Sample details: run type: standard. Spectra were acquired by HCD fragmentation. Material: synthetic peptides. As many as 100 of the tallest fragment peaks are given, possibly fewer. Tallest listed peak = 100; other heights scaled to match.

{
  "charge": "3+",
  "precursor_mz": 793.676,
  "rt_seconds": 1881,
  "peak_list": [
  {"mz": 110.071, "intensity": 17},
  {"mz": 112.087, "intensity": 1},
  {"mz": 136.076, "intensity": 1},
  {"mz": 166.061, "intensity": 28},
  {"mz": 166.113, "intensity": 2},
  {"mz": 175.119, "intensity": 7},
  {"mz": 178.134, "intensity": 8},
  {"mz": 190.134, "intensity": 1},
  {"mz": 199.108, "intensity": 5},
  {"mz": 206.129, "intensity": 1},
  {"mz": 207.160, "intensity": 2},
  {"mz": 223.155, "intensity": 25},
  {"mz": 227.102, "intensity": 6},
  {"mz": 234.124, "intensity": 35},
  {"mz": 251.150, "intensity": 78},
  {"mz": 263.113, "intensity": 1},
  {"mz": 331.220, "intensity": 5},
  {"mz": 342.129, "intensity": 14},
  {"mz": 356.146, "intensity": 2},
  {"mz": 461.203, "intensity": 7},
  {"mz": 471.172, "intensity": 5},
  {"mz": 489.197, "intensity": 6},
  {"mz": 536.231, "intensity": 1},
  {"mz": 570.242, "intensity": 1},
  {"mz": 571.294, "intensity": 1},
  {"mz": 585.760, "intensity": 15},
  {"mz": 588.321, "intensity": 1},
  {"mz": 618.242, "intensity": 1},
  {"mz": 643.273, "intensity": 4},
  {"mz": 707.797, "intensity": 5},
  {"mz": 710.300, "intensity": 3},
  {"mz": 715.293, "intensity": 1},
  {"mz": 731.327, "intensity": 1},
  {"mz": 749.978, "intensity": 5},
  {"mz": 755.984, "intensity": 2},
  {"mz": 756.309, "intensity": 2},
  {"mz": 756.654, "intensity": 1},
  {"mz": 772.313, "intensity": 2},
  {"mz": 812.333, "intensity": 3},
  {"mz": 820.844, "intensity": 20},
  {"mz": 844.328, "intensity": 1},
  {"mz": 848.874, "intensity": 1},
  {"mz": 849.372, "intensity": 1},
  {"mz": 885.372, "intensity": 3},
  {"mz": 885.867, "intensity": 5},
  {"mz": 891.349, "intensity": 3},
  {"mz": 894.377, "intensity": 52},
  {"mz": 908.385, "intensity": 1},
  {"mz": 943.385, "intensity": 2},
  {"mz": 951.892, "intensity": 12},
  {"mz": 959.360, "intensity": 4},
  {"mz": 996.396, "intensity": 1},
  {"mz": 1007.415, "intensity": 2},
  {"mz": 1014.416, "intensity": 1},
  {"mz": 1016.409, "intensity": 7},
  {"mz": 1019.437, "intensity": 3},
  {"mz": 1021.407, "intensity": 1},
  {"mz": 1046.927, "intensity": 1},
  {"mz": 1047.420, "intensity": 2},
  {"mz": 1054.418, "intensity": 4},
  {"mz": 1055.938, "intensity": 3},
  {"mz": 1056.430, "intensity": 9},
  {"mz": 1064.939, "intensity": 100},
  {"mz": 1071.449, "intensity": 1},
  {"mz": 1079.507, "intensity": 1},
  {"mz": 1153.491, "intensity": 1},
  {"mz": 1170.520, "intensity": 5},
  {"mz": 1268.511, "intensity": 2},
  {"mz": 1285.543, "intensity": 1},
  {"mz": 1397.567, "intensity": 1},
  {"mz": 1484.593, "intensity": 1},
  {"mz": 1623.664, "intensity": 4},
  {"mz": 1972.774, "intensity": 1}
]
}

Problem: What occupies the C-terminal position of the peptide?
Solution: Arginine (R)

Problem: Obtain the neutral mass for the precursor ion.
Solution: It is 2378.006 Da, since (m/z − 1.00728) × 3 gives that value.

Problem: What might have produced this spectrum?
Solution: LHPEDFPEEDVYC[+57.0215]C[+57.0215]GAERR (99%)

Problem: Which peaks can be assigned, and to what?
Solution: y17(2+) at 1064.94, b2 at 251.15, y14(2+) at 894.38, a2 at 223.16, y13(2+) at 820.84, H immonium at 110.07, y9(2+) at 585.76, internal PED at 342.13, y15(2+) at 951.89, y17-17(2+) at 1056.43, y1 at 175.12, y16(2+) at 1016.41, internal PEDF at 489.20, internal PE at 227.10, y9 at 1170.52, y2 at 331.22, internal PE-28 at 199.11, y14-17(2+) at 885.87, internal PEED at 471.17, y11(2+) at 707.80, y8-17 at 1054.42, y10(2+) at 643.27, y13-17 at 1623.66, y7-17 at 891.35, y17-18(2+) at 1055.94, y14-18(2+) at 885.37, y13-17(2+) at 812.33, y18(3+) at 755.98, y2(2+) at 166.11, internal PEE at 356.15, y15-17(2+) at 943.39, y16-18(2+) at 1007.42, y12(2+) at 772.31, y10-17 at 1268.51, y6-17 at 731.33, y8 at 1071.45, internal PEDFPE at 715.29, y5-17 at 571.29, internal PEEDV at 570.24, Y immonium at 136.08, y9-17 at 1153.49, y10 at 1285.54, y7 at 908.39, R-17 immonium at 112.09, y5 at 588.32, y11-17 at 1397.57, y8(2+) at 536.23